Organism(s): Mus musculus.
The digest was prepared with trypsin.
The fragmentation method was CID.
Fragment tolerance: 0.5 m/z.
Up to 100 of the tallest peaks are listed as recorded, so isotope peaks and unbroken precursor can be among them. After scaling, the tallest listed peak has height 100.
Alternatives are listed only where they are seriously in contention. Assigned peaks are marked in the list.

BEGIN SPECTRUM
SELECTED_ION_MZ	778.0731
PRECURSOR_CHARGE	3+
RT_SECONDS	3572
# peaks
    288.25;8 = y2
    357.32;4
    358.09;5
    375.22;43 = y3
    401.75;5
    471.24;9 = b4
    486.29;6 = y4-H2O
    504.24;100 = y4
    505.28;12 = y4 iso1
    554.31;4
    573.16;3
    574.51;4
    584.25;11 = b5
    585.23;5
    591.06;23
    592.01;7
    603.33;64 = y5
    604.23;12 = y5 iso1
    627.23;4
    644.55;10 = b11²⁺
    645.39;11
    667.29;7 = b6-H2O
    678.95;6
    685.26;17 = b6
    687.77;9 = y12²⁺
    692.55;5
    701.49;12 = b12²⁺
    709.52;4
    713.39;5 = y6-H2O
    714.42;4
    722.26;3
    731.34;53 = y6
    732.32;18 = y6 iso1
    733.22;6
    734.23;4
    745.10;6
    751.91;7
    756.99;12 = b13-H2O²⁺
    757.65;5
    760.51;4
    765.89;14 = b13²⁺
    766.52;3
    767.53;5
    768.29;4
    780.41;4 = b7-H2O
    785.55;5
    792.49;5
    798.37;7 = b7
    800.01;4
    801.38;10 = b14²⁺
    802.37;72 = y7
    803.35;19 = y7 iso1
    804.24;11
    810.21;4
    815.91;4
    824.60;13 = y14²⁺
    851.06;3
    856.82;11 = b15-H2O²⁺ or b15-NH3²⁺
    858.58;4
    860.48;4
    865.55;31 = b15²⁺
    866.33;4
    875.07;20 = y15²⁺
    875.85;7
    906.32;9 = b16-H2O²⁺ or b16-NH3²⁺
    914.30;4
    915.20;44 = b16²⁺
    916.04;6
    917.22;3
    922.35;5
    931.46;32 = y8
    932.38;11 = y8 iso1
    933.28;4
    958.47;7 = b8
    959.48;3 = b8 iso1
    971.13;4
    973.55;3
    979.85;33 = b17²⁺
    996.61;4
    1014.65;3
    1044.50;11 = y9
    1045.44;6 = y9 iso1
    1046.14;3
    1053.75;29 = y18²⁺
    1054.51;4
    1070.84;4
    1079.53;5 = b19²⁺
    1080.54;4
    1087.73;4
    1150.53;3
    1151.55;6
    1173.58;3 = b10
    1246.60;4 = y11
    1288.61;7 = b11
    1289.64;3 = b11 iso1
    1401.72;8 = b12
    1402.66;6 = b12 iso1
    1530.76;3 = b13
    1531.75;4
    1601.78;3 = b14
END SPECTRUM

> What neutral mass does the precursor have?
Subtract 1.00728 from the m/z and multiply the result by 3: 2331.197 Da.

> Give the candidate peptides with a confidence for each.
ILDELTLC[Carbamidomethyl]KSDLEAQVESLR (99%)

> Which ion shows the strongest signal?
The ion observed at m/z 504.24 is y4. It represents the last 4 residues (ESLR), charge 1+.